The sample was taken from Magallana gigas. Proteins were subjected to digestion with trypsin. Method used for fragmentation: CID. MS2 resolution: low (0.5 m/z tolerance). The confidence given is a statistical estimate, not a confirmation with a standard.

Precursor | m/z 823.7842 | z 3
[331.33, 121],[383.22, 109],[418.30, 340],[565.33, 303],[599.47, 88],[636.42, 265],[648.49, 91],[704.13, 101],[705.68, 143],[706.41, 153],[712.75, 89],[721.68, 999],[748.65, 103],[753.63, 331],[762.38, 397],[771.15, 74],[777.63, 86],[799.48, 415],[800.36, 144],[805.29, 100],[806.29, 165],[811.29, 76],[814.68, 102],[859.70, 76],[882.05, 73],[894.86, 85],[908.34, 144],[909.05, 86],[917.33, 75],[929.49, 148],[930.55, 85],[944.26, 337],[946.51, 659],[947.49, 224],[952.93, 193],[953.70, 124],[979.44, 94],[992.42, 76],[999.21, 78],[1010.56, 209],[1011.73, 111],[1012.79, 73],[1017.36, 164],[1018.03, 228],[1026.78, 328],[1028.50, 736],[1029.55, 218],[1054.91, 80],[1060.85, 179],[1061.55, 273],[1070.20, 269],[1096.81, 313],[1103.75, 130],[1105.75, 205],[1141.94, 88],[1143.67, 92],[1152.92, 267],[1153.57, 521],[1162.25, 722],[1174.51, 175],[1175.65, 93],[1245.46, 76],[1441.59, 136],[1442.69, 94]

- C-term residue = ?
  Lysine, K.

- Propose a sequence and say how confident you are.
  VLSDAIKDSVPVADIFYAFSALK (confidence 99%)

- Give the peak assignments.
  y13^2+	721.68
b10 or y19^2+	1028.50
b22^2+	1162.25
y8	946.51
b22-H2O^2+ or b22-NH3^2+	1153.57
y7	799.48
b15^2+	762.38
y4	418.30
b18-H2O^2+	944.26
b19^2+	1026.78
b21-H2O^2+	1096.81
y5	565.33
b20-NH3^2+ or b20-H2O^2+	1061.55
b20^2+	1070.20
y6	636.42
b19-NH3^2+ or b19-H2O^2+	1018.03
y8 isotope	947.49
b10-H2O	1010.56
b21^2+	1105.75
b18^2+	952.93
y10	1174.51
b9	929.49
y7 isotope	800.36
y3	331.33
b10-H2O isotope	1011.73
y15^2+	814.68
y10 isotope	1175.65
b13^2+	648.49
b6	599.47
b9 isotope	930.55
y11	1245.46
y18^2+	992.42
b17^2+	917.33
y14^2+	771.15

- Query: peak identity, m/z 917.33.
  The peak at m/z 917.33 is assigned to b17^2+, which represents the first 17 residues (VLSDAIKDSVPVADIFY), charge 2+.

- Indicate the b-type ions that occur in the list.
  b6, b9, b13, b15, b17, b18, b19, b20, b21 and b22.

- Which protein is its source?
  Dolichyl-diphosphooligosaccharide--protein glycosyltransferase subunit 2 (CGI_10009177, K1QHM2), residues 110 to 132.